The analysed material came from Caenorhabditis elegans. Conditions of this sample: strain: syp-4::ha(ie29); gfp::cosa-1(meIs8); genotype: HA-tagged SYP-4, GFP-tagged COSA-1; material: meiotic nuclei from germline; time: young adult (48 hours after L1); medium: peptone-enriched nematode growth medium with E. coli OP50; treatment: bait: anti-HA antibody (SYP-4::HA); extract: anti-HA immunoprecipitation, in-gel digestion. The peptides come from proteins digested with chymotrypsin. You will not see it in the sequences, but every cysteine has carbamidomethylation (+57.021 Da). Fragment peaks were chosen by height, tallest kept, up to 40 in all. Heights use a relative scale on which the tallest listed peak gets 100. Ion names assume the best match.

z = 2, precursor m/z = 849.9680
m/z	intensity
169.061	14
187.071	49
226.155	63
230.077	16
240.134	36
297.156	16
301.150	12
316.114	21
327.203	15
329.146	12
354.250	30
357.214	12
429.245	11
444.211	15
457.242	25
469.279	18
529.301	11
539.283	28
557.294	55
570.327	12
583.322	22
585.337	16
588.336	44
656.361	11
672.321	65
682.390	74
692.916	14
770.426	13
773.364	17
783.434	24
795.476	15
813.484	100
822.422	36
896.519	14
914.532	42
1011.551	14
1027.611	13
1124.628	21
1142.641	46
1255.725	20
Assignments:
169.061  b_2-18
187.071  b_2
226.155  internal PK
230.077  internal DGG
301.150  internal KDG
316.114  b_3
327.203  y_4-18
329.146  internal DGGV
354.250  internal PKK
357.214  internal KID
429.245  internal KKDG
444.211  b_4
469.279  internal PKKD
529.301  a_5
539.283  b_5-18
557.294  b_5
570.327  y_6-18
583.322  internal PKKDGG
588.336  y_6
672.321  b_6
795.476  y_8-18
813.484  y_8
896.519  y_9-18
914.532  y_9
1027.611  y_10
1124.628  y_11-18
1142.641  y_11
1255.725  y_12
Ranking: {"[+42.0106]-SGEKIDITPKKDGGVL": "99%"}
Chemical formula: C74H127N19O26
Calculated mass: 1697.9200 Da
Precursor mass error: +0.9 ppm
Intensity explained: 73%
Bond coverage: 8 of 15
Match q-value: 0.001
Protein's organism: Caenorhabditis elegans
Residues the ladder does not order: S1-G2, P9-K10, K11-L16